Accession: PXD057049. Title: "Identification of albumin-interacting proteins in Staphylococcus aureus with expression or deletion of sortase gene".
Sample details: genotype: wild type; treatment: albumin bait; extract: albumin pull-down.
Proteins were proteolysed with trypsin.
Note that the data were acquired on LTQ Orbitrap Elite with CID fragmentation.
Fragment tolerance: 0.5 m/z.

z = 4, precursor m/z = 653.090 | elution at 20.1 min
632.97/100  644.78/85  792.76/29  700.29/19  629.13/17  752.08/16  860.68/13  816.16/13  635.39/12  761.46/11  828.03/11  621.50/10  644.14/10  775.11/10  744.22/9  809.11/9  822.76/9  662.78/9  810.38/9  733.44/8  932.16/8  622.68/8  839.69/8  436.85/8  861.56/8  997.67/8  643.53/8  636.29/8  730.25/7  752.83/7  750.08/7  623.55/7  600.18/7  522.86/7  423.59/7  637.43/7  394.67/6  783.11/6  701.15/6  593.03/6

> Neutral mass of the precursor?
Multiplying (m/z − 1.00728) by 4 gives a neutral mass of 2608.331 Da.

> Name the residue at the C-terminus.
Lysine (K).

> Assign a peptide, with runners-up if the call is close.
QGGLGVIHKNM[Oxidation]GVEEQADEVQKVK
Confidence: high

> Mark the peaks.
y18^3+ 700.29 | y20^3+ 752.08 | y15^2+ 860.68 | y23^3+ 828.03 | y22^3+ 809.11 | y19^3+ 733.44

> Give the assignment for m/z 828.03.
The ion at m/z 828.03 is y23^3+, corresponding to the last 23 residues (GGLGVIHKNMGVEEQADEVQKVK), charge 3+.

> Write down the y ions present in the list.
y15, y18, y19, y20, y22 and y23.

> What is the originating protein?
Inosine-5'-monophosphate dehydrogenase (guaB, P65169), residues 66 to 89.